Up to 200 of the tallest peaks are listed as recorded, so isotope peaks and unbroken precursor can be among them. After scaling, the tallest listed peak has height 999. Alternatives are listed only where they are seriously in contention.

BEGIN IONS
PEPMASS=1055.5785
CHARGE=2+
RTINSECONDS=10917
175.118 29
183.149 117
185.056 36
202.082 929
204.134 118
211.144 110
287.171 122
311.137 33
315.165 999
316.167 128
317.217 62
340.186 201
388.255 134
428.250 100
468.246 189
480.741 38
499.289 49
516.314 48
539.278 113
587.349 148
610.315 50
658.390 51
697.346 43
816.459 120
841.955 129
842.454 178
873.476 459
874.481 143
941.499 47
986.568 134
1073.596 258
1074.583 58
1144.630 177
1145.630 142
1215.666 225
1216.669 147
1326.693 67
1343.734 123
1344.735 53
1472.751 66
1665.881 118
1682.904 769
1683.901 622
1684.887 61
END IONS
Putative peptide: SNLLPLEQAASLGGTAAQALGK (confidence 99%)
Mods: none; Molecular formula: C91H156N26O31; Monoisotopic mass: 2109.1430 Da; Precursor error: -0.3 ppm; Matched intensity: 96%; Bonds covered: 17 of 21; Source protein: Probable chemotaxis transducer (PA2867, Q9HZX9); Position in protein: 68-89; Organism: Pseudomonas aeruginosa; Neutral mass: 2109.142 Da
Peaks accounted for: y2 = 204.134 | y3 = 317.217 | y4 = 388.255 | y5 = 516.314 | y6 = 587.349 | y7 = 658.390 | y9 = 816.459 | y10 = 873.476 | y11 = 986.568 | y12 = 1073.596 | y13 = 1144.630 | y14 = 1215.666 | y15 = 1343.734 | y16 = 1472.751 | y18 = 1682.904 | y18^2 = 841.955 | b2 = 202.082 | b3 = 315.165 | b4 = 428.250 | y5-17 = 499.289 | y15-17 = 1326.693 | y18-17 = 1665.881 | b2-17 = 185.056 | a3 = 287.171 | int LP-28 = 183.149 | int LP = 211.144 | int PLE = 340.186 | int PLEQ = 468.246 | int PLEQA = 539.278 | int PLEQAA = 610.315 | b3 M+1 = 316.167 | y18^2 M+1 = 842.454 | y10 M+1 = 874.481 | y13 M+1 = 1145.630 | y14 M+1 = 1216.669 | y15 M+1 = 1344.735 | y18 M+1 = 1683.901

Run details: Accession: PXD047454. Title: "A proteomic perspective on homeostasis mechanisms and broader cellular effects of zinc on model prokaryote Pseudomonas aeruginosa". organism=Pseudomonas aeruginosa PAO1. Sample details: material: cells; medium: M9 minimal medium; time: 16 h (mid-log phase). The proteins had been digested by trypsin. Spectra were acquired on Q Exactive.